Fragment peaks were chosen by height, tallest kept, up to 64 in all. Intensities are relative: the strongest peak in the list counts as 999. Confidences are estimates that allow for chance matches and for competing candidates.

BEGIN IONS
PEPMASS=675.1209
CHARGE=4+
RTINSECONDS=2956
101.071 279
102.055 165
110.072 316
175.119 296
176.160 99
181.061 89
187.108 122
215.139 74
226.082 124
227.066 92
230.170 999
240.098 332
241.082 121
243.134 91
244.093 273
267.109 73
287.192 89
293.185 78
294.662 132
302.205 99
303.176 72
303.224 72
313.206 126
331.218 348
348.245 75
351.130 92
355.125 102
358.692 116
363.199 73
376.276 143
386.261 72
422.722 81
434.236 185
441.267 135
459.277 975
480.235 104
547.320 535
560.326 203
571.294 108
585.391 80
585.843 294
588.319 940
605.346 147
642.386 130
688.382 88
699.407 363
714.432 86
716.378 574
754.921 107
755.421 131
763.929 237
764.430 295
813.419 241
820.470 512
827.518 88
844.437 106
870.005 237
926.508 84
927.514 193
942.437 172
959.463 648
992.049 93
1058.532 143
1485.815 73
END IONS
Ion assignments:
immonium Q	101.071
immonium E	102.055
immonium H	110.072
y1	175.119
internal LE-CO	215.139
whole tag	230.170
internal LE	243.134
internal QD	244.093
internal HE	267.109
a1	303.224
b1	331.218
y3	363.199
y4	434.236
b2-H2O	441.267
b2	459.277
y5	547.320
a3	560.326
b3-NH3	571.294
internal NLK[TMT6plex]	585.391
y8++	585.843
b3	588.319
y9++	642.386
a4	688.382
y10++	699.407
internal ENLK[TMT6plex]	714.432
b4	716.378
y11-H2O++	754.921
b15+++	755.421
y11++	763.929
y11++ 13C	764.430
y7	813.419
y12++	820.470
b5	844.437
y13++	870.005
y14++	927.514
b6-NH3	942.437
b6	959.463
b7	1058.532
Candidate peptides: {"[TMT6plex]-TQEQQDVLENLK[TMT6plex]HELATSR": 0.99}
Elemental formula: C109[13C]8H195N31[15N]2O39 | Calculated monoisotopic mass: 2696.4499 Da | Share of listed intensity explained: 79% | Bond coverage: 16 of 18 | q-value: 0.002 | Source protein: Huntingtin-interacting protein 1 (Hip1, Q8VD75) | Species: Mus musculus | Order taken from the database: H13-E14, T17-S18

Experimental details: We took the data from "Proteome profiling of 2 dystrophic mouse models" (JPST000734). Taxonomy: Mus musculus. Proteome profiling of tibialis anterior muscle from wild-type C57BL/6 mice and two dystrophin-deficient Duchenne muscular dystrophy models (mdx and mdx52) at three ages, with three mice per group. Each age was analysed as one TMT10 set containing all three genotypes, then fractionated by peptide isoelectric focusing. Recorded for this sample: strain: C57BL/6 background; material: tibialis anterior muscle; health: mixed: healthy and Duchenne muscular dystrophy models; multiplexed genotypes: wild type, mdx, mdx52 (3 mice each); fraction: IEF fraction 71. The proteins were cleaved with trypsin. Note that the data were acquired on Q Exactive with HCD fragmentation.